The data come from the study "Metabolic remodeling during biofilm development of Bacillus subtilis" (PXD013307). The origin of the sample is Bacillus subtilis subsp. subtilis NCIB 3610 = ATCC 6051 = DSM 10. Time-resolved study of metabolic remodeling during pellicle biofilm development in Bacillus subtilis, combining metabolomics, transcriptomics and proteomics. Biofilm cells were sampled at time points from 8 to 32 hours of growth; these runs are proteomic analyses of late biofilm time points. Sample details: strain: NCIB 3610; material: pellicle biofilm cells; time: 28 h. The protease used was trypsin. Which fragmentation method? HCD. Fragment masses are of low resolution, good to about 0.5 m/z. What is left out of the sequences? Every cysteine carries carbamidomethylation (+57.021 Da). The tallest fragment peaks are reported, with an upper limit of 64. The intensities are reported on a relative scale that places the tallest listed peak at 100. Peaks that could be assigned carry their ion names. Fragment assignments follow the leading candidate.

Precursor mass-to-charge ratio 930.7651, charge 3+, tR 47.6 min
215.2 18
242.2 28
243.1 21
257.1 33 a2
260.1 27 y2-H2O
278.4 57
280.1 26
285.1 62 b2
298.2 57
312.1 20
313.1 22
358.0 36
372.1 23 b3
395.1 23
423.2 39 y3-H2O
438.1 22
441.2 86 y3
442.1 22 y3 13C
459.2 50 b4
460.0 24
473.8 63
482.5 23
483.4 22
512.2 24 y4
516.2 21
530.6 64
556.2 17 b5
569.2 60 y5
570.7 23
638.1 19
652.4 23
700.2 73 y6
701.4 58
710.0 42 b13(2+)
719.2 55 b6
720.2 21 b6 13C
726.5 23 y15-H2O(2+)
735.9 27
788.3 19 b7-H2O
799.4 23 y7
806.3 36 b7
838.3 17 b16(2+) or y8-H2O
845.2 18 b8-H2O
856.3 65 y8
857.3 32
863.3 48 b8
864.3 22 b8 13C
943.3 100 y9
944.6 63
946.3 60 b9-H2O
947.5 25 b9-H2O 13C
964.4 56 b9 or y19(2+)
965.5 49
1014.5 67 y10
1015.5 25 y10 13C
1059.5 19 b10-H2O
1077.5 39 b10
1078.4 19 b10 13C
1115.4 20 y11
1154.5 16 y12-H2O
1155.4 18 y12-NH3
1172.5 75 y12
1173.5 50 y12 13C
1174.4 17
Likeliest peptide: HFSSPYSGTIEDPVTGTASGVMGAYMK, very high
Modifications: none
Formula: C122H184N30O41S2
Calculated mass: 2789.2677 Da
Bond coverage: 19 of 26
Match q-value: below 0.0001
Taxon: Bacillus subtilis
Neutral mass: 2789.273 Da